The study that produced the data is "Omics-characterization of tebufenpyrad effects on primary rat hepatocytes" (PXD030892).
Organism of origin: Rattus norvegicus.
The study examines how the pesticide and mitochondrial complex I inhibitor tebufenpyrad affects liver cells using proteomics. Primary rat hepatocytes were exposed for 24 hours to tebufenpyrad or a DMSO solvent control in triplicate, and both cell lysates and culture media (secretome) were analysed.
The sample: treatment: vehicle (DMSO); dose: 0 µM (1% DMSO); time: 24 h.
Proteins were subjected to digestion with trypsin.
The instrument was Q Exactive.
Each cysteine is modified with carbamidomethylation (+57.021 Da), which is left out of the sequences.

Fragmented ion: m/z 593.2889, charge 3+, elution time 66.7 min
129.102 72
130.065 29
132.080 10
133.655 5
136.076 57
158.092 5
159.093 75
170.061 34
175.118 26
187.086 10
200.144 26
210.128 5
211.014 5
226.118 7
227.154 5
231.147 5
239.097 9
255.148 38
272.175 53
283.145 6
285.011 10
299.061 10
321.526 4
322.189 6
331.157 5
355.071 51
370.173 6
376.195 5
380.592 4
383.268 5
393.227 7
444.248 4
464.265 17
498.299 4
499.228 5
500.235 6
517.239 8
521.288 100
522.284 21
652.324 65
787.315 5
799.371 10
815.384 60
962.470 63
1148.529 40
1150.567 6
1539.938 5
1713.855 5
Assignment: WLSDKWFYMGAAFR
Conf.: confident, 99%
Modified residues: none
Elemental formula: C87H116N20O19S
Protein match: Alpha-1-acid glycoprotein (Orm1, P02764)
Residues: 39-52
Species: Rattus norvegicus
Residues the ladder does not order: W1-K5
Marked peaks: Y immonium 136.08 | y1-NH3 158.09 | W immonium 159.09 | y1 175.12 | a2 272.18 | y2 322.19 | y3-NH3 376.20 | y3 393.23 | internal LSDK 444.25 | y4 464.27 | y5 521.29 | y6 652.32 | b6-NH3 799.37 | y7 815.38 | y8 962.47 | y9 1148.53